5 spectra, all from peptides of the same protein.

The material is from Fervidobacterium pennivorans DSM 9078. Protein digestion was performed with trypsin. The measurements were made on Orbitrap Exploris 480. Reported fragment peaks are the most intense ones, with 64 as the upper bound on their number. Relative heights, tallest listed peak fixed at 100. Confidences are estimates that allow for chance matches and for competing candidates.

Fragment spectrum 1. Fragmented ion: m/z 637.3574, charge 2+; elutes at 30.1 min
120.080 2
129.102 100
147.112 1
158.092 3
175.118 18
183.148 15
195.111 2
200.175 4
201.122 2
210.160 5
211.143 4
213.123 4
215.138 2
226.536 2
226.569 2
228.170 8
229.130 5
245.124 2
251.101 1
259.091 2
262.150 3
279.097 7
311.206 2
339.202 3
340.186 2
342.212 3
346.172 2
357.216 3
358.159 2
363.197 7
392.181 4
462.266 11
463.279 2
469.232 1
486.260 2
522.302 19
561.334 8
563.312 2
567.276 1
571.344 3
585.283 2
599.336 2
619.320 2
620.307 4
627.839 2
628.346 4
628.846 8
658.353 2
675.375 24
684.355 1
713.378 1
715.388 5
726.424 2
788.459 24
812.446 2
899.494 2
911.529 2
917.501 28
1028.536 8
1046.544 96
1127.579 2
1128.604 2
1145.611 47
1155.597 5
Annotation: 175.12 (y1); 262.15 (y2); 363.20 (y3); 462.27 (y4); 561.33 (y5); 675.38 (y6); 788.46 (y7); 917.50 (y8); 1046.54 (y9); 1145.61 (y10); 228.17 (b2); 357.22 (b3); 599.34 (b5); 713.38 (b6); 812.45 (b7); 158.09 (y1-NH3); 245.12 (y2-NH3); 346.17 (y3-NH3); 658.35 (y6-NH3); 899.49 (y8-H2O); 1028.54 (y9-H2O); 210.16 (b2-H2O); 211.14 (b2-NH3); 339.20 (b3-H2O); 340.19 (b3-NH3); 469.23 (b4-NH3); 200.18 (a2); 571.34 (a5); 628.35 (parent-H2O^2+); 628.85 (parent-NH3^2+); 201.12 (int VT); 259.09 (int EE); 358.16 (int VEE)
Candidates, best first:
  KVEELNVVTSR (99%)

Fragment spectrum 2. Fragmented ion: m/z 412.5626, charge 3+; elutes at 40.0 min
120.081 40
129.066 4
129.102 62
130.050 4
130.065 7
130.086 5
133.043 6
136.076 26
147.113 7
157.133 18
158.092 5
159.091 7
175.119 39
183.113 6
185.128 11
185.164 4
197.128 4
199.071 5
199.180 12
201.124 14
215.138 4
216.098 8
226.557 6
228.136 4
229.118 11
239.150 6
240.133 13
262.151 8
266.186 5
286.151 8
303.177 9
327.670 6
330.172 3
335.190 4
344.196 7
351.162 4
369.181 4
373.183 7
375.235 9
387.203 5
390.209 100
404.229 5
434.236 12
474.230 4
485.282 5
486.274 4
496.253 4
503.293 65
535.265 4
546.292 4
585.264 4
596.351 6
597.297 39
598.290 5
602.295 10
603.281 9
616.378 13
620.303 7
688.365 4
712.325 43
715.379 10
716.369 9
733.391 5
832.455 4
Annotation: 175.12 (y1); 303.18 (y2); 390.21 (y3); 503.29 (y4); 616.38 (y5); 832.46 (y7); 404.23 (b3); 620.30 (b5); 733.39 (b6); 158.09 (y1-NH3); 286.15 (y2-NH3); 373.18 (y3-NH3); 485.28 (y4-H2O); 239.15 (b2-H2O); 240.13 (b2-NH3); 120.08 (b2-H2O^2+); 387.20 (b3-NH3); 474.23 (b4-NH3); 602.30 (b5-H2O); 603.28 (b5-NH3); 715.38 (b6-H2O); 183.11 (int LS-H2O); 201.12 (int LS); 216.10 (int SQ)
Candidates, best first:
  QKFSELLSQR (99%)

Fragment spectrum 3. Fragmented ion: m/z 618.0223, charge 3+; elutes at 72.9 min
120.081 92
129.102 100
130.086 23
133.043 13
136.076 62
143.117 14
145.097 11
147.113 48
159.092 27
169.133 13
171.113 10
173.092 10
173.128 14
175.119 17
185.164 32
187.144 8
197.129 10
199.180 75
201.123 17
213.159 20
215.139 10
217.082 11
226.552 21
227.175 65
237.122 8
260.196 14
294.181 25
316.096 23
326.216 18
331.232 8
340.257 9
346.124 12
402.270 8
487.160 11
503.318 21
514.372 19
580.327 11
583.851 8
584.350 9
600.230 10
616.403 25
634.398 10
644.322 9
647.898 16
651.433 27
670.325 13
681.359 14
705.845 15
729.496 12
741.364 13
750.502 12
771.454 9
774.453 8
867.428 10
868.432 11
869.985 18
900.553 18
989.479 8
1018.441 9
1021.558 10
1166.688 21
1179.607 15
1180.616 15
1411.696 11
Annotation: 175.12 (y1); 514.37 (y4); 651.43 (y5); 326.22 (y5^2+); 750.50 (y6); 1166.69 (y10); 583.85 (y10^2+); 647.90 (y11^2+); 869.99 (y15^2+); 580.33 (y15^3+); 201.12 (b2); 989.48 (b9); 634.40 (y5-NH3); 173.13 (a2); 584.35 (y10^2+ 13C)
Candidates, best first:
  ISEEVKSSELVHLLLR (99%)

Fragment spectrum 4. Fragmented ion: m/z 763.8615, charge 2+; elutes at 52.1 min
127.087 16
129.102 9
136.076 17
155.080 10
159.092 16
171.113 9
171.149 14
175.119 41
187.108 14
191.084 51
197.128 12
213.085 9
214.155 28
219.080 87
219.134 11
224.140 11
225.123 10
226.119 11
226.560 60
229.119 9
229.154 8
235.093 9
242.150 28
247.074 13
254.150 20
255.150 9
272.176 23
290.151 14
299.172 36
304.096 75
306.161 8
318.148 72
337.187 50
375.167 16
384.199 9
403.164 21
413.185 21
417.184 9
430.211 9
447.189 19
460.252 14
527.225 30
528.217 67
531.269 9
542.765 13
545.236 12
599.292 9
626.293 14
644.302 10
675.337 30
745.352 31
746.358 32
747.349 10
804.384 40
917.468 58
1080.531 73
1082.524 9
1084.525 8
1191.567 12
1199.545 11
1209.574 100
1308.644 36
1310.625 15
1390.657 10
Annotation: 175.12 (y1); 460.25 (y4); 675.34 (y6); 804.38 (y7); 917.47 (y8); 1080.53 (y9); 1209.57 (y10); 1308.64 (y11); 219.08 (b2); 318.15 (b3); 447.19 (b4); 1191.57 (y10-H2O); 155.08 (b2-CH4SO); 254.15 (b3-CH4SO); 191.08 (a2); 171.11 (int AV); 229.12 (int VE); 299.17 (int QGI); 136.08 (Y immonium)
Candidates, best first:
  M(+15.99)AVEYLESQGIDR (99%)

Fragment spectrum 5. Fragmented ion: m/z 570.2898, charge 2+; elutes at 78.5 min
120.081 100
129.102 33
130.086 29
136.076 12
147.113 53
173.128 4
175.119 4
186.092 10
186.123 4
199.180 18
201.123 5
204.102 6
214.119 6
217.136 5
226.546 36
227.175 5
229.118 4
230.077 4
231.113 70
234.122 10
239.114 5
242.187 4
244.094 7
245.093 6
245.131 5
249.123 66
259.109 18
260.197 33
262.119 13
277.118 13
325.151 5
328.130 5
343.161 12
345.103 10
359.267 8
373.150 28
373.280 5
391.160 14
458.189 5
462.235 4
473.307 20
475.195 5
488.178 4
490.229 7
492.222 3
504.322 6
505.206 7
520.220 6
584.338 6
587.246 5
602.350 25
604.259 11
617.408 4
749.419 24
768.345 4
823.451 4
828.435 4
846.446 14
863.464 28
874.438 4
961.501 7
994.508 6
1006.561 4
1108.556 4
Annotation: 147.11 (y1); 260.20 (y2); 359.27 (y3); 473.31 (y4); 602.35 (y5); 749.42 (y6); 863.46 (y7); 277.12 (b2); 391.16 (b3); 129.10 (y1-H2O); 130.09 (y1-NH3); 242.19 (y2-H2O); 584.34 (y5-H2O); 259.11 (b2-H2O); 373.15 (b3-H2O); 520.22 (b4-H2O); 249.12 (a2); 186.12 (int NV-CO); 214.12 (int NV); 234.12 (int FN-CO); 244.09 (int EN); 262.12 (int FN); 325.15 (int ENV-H2O); 343.16 (int ENV); 490.23 (int FENV); 505.21 (int NFEN); 120.08 (F immonium)
Candidates, best first:
  EFNFENVLK (99%)

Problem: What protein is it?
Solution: Methionine synthase (Ferpe_0975, H9UC42).

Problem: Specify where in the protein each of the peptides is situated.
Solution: QKFSELLSQR (7-16), KVEELNVVTSR (306-316), EFNFENVLK (346-354), MAVEYLESQGIDR (466-478), ISEEVKSSELVHLLLR (573-588).

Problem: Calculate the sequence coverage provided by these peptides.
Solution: Sequence coverage is 8% (59 of 784 residues).